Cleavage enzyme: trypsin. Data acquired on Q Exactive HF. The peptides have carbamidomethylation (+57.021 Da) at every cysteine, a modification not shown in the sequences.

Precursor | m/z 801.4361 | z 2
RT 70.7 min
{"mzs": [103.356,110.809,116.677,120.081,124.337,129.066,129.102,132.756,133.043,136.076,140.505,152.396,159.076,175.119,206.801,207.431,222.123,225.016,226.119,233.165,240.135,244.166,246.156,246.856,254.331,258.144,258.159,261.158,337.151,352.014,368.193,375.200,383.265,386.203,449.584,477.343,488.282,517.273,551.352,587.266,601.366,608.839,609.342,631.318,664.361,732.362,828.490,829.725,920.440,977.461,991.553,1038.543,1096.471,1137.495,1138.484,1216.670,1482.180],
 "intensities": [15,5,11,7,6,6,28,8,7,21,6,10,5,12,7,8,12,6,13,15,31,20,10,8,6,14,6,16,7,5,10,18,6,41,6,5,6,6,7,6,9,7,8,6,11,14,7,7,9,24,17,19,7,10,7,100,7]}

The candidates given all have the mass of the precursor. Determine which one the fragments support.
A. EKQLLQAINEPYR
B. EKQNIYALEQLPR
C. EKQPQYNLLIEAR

Best fit: C
The b and y ion matches total 5 for A, 5 for B and 11 for C.

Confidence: 0.99
Identified fragments: 175.119 is y1, 246.156 is y2, 375.200 is y3, 488.282 is y4, 601.366 is y5, 828.490 is y7, 991.553 is y8, 1216.670 is y10, 608.839 is y10^2, 258.144 is b2, 386.203 is b3, 664.361 is y11-17^2, 240.135 is b2-18, 368.193 is b3-18, 226.119 is int. QP, 136.076 is imm. Y, 609.342 is y10^2 iso1